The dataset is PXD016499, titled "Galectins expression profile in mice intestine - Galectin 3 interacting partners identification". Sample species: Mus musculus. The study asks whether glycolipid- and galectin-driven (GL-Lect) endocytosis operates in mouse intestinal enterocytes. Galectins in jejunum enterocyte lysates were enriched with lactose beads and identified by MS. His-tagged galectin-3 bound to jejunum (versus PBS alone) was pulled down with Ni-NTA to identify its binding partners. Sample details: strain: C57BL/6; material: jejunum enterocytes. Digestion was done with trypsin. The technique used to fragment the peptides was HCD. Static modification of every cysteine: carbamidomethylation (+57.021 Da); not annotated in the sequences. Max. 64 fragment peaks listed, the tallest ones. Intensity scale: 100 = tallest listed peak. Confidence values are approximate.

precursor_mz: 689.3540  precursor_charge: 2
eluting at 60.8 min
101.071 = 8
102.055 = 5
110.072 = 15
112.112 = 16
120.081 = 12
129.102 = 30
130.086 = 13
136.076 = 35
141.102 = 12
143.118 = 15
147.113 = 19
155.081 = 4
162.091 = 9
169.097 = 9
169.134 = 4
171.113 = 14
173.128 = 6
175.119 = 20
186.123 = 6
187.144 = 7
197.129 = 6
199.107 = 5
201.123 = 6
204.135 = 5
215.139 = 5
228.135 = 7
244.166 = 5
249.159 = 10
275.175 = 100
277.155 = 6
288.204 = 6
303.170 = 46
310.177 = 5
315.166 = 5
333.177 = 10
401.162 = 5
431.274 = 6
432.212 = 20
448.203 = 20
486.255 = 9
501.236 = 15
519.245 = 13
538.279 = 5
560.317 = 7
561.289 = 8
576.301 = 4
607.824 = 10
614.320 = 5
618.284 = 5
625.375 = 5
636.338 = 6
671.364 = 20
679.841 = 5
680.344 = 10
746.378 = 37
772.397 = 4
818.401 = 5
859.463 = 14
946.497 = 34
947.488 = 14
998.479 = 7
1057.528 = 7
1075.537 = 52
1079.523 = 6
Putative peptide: (+26.02)-YLESLGEEQRK 40%
Precursor neutral mass: 1376.693 Da
Assigned peaks: 275.175 -> a2+; 1075.537 -> y9+; 303.170 -> b2+; 746.378 -> y6+; 136.076 -> imm. Y; 946.497 -> y8+; 129.102 -> y1-H2O+; 432.212 -> b3+; 147.113 -> y1+; 501.236 -> b4-H2O+; 143.118 -> internal-LG-CO; 171.113 -> internal-LG; 859.463 -> y7+; 519.245 -> b4+; 130.086 -> y1-NH3+; 680.344 -> prec-H2O++; 162.091 -> a1+; 101.071 -> imm. Q; 560.317 -> y4+; 1057.528 -> y9-H2O+; 431.274 -> y3+; 201.123 -> internal-SL; 173.128 -> internal-SL-CO; 102.055 -> imm. E; 614.320 -> b5-H2O+